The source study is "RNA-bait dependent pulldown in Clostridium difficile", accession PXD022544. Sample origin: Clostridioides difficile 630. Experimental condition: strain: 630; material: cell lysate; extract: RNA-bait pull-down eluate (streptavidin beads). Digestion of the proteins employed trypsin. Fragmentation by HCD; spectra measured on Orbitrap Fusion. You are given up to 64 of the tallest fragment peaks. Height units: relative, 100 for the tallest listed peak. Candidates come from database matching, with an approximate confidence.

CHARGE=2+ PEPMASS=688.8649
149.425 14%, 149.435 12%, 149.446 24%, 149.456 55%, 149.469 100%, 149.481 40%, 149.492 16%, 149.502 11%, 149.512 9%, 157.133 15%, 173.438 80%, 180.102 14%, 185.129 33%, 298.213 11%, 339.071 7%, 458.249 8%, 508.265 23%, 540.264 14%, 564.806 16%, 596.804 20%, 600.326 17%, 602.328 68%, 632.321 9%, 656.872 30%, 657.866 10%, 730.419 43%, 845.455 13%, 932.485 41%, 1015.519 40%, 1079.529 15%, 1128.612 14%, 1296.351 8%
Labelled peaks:
y5 602.328
y6 730.419
y7 845.455
y8 932.485
y9 1079.529
y9(2+) 540.264
y10(2+) 596.804
y11(2+) 632.321
b2 185.129
b3 298.213
y9-CH4SO 1015.519
y9-CH4SO(2+) 508.265
y10-CH4SO 1128.612
y10-CH4SO(2+) 564.806
y11-CH4SO(2+) 600.326
a2 157.133
parent-CH4SO(2+) 656.872
Shortlist:
1. IAIM(ox)SDKPQTTR (99%)
Mods: oxidation on M4
Chemical formula: C57H101N17O20S
Monoisotopic mass: 1375.7130 Da
Mass error: +1.7 ppm
Intensity explained: 51%
Bonds covered: 7 of 11
Source protein: GTPase Era (era, Q182C3)
Organism: Clostridioides difficile
Measured neutral mass: 1375.715 Da
Stretches of unproven order: P8-R12